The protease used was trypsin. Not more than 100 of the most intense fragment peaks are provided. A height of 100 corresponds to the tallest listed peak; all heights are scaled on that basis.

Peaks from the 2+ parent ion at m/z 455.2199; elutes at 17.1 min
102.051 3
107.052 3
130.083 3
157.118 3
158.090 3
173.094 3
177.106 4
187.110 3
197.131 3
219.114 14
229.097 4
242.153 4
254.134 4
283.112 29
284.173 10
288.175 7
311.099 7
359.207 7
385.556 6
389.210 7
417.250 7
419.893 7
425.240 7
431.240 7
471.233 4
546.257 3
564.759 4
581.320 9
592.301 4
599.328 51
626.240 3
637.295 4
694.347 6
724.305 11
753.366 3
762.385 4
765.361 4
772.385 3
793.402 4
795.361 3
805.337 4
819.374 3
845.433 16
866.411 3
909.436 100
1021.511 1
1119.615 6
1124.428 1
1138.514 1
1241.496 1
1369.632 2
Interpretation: M[Oxidation]YPAFHK (prob. 0.90)
Precursor error: +4.2 ppm
Intensity explained: 24%
Observed mass: 908.425 Da
Order not shown by the fragments: P3-A4, H6-K7
Peak identities:
a2+ 283.112
y2+ 284.173
y3+ 431.240
y5+ 599.328
y6+ 762.385